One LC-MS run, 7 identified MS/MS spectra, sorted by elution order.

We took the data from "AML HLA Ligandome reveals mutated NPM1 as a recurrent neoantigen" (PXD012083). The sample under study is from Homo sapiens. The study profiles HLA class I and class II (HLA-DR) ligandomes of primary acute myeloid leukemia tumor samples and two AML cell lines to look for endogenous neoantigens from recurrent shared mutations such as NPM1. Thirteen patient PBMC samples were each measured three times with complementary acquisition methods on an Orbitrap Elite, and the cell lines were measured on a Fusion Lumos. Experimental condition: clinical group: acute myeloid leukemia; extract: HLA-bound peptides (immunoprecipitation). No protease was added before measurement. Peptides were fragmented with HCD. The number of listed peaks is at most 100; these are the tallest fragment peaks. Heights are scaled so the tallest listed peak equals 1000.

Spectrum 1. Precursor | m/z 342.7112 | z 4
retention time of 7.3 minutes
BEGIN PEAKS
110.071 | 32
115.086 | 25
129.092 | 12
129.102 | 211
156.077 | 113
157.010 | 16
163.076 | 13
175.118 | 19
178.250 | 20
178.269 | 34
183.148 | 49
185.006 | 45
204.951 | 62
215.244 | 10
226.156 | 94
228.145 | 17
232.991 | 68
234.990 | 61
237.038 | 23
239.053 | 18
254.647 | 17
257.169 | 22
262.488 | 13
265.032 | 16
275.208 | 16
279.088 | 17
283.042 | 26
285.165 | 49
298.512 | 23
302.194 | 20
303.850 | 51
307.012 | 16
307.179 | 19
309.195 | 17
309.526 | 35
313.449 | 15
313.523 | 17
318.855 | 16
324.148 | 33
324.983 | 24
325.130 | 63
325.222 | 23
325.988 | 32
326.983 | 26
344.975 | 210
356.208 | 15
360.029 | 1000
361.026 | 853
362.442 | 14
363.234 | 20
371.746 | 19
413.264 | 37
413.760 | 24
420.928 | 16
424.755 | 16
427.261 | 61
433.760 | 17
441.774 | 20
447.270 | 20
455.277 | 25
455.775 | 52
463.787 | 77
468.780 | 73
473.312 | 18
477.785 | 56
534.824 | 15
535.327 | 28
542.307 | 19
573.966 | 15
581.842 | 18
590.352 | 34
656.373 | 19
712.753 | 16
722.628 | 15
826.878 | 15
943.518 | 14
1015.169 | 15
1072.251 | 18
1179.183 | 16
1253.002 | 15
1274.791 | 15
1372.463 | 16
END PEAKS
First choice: RAGKVRGQTPKVA
Match confidence: 0.90
Modified residues: none
Theoretical neutral mass: 1366.8157 Da
Precursor error: -0.0 ppm
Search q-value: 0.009
Residues whose order the peaks leave open: R1-A2, V5-G7, P10-K11, V12-A13
Fragment assignments: b9-H2O++ = 468.780, b8++ = 427.261, b9++ = 477.785, b3 = 285.165, b4 = 413.264, b11++ = 590.352, a3 = 257.169, b7++ = 363.234, b11-NH3++ = 581.842, b2 = 228.145, b9+++ = 318.855

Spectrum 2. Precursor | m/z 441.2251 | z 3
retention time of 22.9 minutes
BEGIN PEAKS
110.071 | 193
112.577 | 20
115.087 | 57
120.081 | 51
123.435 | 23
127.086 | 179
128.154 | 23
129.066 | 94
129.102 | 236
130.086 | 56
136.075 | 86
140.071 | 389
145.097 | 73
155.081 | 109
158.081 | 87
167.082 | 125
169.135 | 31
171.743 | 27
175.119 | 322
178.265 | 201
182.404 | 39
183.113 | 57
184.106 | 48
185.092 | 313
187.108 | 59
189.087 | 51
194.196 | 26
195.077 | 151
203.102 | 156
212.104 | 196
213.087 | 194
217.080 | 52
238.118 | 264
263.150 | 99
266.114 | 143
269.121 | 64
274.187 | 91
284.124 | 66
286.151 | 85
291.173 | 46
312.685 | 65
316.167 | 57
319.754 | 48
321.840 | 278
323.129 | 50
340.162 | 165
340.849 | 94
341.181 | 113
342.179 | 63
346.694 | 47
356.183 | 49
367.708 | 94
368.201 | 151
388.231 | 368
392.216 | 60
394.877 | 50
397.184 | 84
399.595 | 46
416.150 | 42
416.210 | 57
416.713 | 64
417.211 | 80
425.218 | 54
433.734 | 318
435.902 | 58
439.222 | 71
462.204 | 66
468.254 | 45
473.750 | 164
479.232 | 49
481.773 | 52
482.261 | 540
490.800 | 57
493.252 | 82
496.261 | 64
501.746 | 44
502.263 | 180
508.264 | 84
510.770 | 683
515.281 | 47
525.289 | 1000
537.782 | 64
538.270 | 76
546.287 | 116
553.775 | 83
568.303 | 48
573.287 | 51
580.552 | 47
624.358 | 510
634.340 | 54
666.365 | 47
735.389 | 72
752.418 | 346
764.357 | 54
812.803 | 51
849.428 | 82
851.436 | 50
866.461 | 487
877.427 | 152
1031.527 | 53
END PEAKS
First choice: ETAGPNQVHNVR
Match confidence: 0.99
Modified residues: none
Theoretical neutral mass: 1320.6535 Da
Precursor error: +0.0 ppm
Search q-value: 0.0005
Residues whose order the peaks leave open: E1-T2
Fragment assignments: y4 = 525.289, y9++ = 510.770, y8++ = 482.261, y5 = 624.358, y7 = 866.461, y3 = 388.231, y6 = 752.418, y1 = 175.119, y7++ = 433.734, internal-PN = 212.104, b2-H2O = 213.087, immonium H = 110.071, y9-NH3++ = 502.263, internal-GP-CO = 127.086, internal-PNQ = 340.162, y8-NH3++ = 473.750, a2 = 203.102, y6-NH3++ = 368.201, y10++ = 546.287, y9+++ isotope = 341.181, internal-GP = 155.081, y4++ = 263.150, y9+++ = 340.849, internal-AG = 129.066, y2 = 274.187, y4-NH3 = 508.264, internal-GPNQ = 397.184, y7-NH3 = 849.428, y6-NH3 = 735.389, b3-H2O = 284.124, y5++ = 312.685, y10-NH3++ = 537.782, internal-NQV = 342.179, y7-NH3++ = 425.218

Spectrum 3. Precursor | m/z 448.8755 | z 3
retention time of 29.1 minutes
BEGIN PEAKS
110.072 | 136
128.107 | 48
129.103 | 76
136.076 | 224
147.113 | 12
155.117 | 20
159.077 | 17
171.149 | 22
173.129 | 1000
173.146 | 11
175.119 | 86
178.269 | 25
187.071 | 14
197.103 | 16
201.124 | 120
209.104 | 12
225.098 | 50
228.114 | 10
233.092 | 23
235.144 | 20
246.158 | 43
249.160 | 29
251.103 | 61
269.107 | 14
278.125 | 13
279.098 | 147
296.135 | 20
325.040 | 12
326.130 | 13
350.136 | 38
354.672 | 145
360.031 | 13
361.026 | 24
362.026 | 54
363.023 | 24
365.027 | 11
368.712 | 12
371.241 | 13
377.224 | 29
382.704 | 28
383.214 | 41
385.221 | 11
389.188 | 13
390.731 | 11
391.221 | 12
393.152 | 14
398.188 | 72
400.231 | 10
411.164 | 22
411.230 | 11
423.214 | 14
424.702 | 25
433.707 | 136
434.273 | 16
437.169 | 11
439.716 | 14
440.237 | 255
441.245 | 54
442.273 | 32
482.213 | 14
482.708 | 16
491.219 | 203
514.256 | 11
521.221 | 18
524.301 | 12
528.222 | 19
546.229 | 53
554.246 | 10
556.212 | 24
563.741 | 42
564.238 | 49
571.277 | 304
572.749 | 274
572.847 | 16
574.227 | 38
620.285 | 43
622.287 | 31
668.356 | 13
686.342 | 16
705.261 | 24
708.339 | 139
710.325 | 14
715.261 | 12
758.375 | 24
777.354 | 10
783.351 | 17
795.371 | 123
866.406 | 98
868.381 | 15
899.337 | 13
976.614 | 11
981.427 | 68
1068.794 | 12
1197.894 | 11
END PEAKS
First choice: TVYDASHMGHAR
Match confidence: 0.99
Modified residues: none
Theoretical neutral mass: 1343.6041 Da
Precursor error: +0.4 ppm
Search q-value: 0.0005
Residues whose order the peaks leave open: none
Fragment assignments: a2 = 173.129, y5 = 571.277, y10++ = 572.749, y4 = 440.237, immonium Y = 136.076, y9++ = 491.219, internal-YD = 279.098, y6++ = 354.672, y6 = 708.339, immonium H = 110.072, y8++ = 433.707, y7 = 795.371, b2 = 201.124, y8 = 866.406, y1 = 175.119, y7++ = 398.188, y9 = 981.427, internal-YD-CO = 251.103, internal-SH = 225.098, y10-NH3++ = 564.238, y2 = 246.158, y10-H2O++ = 563.741, y3 = 383.214, internal-YDA = 350.136, y11++ = 622.287, y8-H2O++ = 424.702, internal-DASH = 411.164, internal-ASH = 296.135, internal-AS = 159.077, y9-NH3++ = 482.708, internal-SH-CO = 197.103, y9-H2O++ = 482.213, y4-NH3 = 423.214, internal-DA = 187.071, internal-HM = 269.107, y7-H2O++ = 389.188, internal-ASH-H2O = 278.125, internal-HMG = 326.130, internal-HA = 209.104, internal-YDAS = 437.169, y7-H2O = 777.354, y5-NH3 = 554.246

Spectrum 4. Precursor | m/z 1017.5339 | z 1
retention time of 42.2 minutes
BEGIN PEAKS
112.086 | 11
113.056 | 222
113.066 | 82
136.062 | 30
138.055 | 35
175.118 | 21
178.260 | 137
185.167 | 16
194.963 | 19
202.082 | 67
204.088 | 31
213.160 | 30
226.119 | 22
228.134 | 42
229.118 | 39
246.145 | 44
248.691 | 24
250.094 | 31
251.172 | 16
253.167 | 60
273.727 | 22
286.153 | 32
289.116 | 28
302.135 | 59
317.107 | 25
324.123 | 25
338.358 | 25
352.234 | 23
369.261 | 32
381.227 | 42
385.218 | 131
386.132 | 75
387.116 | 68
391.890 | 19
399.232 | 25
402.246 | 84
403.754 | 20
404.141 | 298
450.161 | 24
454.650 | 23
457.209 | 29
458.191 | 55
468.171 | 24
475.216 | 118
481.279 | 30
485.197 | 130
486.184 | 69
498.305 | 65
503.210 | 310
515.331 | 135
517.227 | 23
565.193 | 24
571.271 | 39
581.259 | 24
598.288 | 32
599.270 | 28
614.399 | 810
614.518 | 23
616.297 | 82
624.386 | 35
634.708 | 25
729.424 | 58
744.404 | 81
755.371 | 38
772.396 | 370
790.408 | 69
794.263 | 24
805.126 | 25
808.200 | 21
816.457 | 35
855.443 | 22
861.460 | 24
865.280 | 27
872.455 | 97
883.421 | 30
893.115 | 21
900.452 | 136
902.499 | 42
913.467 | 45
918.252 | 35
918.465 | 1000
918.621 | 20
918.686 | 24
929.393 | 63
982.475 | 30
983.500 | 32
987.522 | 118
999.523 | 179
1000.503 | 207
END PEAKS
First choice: SNSDVIRQV
Match confidence: 0.99
Modified residues: none
Theoretical neutral mass: 1016.5251 Da
Precursor error: +1.5 ppm
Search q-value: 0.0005
Residues whose order the peaks leave open: S1-N2
Fragment assignments: y5 = 614.399, b7 = 772.396, b5 = 503.210, b4 = 404.141, p-NH3 = 1000.503, p-H2O = 999.523, b8 = 900.452, y4 = 515.331, b5-H2O = 485.197, a5 = 475.216, a8 = 872.455, y3 = 402.246, b6 = 616.297, a7 = 744.404, b4-H2O = 386.132, b5-NH3 = 486.184, b4-NH3 = 387.116, b2 = 202.082, y4-NH3 = 498.305, internal-SDV = 302.135, y6 = 729.424, y8-NH3 = 913.467, y2 = 246.145, y2-H2O = 228.134, b7-NH3 = 755.371, y7 = 816.457, internal-VIR = 369.261, b6-H2O = 598.288, b8-NH3 = 883.421, internal-VI = 213.160, b3 = 289.116, b6-NH3 = 599.270, internal-NSD = 317.107, immonium R-NH3 = 112.086

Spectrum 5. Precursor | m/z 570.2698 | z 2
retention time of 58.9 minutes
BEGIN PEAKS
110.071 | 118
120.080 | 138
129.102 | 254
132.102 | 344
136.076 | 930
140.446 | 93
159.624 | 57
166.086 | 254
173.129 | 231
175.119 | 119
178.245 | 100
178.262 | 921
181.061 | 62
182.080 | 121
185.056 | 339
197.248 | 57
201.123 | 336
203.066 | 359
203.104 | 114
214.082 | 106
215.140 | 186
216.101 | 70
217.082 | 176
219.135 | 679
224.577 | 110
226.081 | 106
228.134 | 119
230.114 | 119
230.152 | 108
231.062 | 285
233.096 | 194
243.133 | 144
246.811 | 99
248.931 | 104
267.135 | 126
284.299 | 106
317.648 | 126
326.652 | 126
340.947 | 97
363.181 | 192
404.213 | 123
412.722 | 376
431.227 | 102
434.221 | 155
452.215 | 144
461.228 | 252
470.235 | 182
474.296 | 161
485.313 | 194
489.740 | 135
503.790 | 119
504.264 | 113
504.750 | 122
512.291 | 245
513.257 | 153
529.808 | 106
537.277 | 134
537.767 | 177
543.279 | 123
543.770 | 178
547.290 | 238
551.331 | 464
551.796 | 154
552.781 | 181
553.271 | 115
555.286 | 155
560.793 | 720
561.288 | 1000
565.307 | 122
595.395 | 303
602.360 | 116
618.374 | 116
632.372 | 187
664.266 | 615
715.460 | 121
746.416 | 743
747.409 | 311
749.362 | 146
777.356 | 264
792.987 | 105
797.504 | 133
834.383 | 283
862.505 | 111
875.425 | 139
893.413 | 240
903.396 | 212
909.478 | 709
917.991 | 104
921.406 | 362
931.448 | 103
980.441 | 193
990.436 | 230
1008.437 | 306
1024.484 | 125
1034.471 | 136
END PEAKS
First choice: DDYNRIGSSL
Match confidence: 0.99
Modified residues: none
Theoretical neutral mass: 1138.5255 Da
Precursor error: -0.4 ppm
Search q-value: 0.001
Residues whose order the peaks leave open: none
Fragment assignments: immonium Y = 136.076, y7 = 746.416, y8 = 909.478, y2 = 219.135, b5 = 664.266, b8 = 921.406, a2 = 203.066, y1 = 132.102, y2-H2O = 201.123, b9 = 1008.437, b2 = 231.062, b7 = 834.383, b6 = 777.356, a8 = 893.413, b9-H2O = 990.436, b8-H2O = 903.396, a9 = 980.441, y4 = 363.181, y6 = 632.372, a6 = 749.362

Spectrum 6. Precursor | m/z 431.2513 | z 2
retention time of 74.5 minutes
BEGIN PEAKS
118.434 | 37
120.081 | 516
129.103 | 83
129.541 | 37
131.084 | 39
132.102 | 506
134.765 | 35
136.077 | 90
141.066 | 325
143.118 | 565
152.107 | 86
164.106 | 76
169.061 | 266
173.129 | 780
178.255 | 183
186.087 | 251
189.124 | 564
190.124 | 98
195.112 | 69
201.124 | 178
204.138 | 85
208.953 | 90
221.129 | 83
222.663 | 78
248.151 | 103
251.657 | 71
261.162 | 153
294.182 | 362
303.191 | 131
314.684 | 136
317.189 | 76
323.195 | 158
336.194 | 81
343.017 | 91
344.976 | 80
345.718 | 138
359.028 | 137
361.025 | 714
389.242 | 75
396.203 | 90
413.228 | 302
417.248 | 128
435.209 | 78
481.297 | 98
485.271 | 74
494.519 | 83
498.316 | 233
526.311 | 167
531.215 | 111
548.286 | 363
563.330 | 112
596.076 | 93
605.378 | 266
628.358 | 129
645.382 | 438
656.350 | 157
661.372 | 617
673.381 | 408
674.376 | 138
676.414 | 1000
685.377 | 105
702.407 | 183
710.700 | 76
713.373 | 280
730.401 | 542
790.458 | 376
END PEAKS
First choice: ANARLFGI
Match confidence: 0.99
Modified residues: none
Theoretical neutral mass: 860.4868 Da
Precursor error: +1.4 ppm
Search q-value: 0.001
Residues whose order the peaks leave open: none
Fragment assignments: y6 = 676.414, y2 = 189.124, b7 = 730.401, immonium F = 120.081, y1 = 132.102, a6 = 645.382, b6 = 673.381, y7 = 790.458, b4 = 413.228, b7-NH3 = 713.373, b2-NH3 = 169.061, y5 = 605.378, b2 = 186.087, a5 = 498.316, a7 = 702.407, b5 = 526.311, b6-NH3 = 656.350, internal-LF = 261.162, y5++ = 303.191, b4-NH3 = 396.203, y3 = 336.194

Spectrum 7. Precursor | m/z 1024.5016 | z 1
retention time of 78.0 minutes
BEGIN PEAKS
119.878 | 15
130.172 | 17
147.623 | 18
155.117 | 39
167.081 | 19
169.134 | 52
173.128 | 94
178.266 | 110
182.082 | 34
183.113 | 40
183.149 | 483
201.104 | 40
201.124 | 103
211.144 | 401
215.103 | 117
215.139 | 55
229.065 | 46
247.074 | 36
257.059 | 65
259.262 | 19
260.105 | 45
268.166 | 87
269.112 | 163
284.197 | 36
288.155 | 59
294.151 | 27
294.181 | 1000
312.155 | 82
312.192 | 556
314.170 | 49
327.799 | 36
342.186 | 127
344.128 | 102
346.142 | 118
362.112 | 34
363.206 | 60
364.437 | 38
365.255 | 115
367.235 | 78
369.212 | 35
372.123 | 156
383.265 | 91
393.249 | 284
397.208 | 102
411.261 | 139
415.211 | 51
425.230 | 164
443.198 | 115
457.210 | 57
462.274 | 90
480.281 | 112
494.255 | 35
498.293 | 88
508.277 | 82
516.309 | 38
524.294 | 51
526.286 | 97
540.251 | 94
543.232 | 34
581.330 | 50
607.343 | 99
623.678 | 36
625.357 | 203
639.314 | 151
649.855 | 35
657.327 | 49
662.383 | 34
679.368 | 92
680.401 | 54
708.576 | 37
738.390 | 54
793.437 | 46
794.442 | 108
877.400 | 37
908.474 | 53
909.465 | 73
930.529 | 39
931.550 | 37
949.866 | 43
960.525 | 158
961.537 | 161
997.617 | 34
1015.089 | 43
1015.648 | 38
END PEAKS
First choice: VDMPITVSY
Match confidence: 0.90
Modified residues: none
Theoretical neutral mass: 1023.4947 Da
Precursor error: -0.4 ppm
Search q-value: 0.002
Residues whose order the peaks leave open: V1-D2, I5-T6
Fragment assignments: y2 = 269.112, b6-H2O = 639.314, b3 = 346.142, b2 = 215.103, b4 = 443.198, y6 = 679.368, b7-H2O = 738.390, b6 = 657.327, y1 = 182.082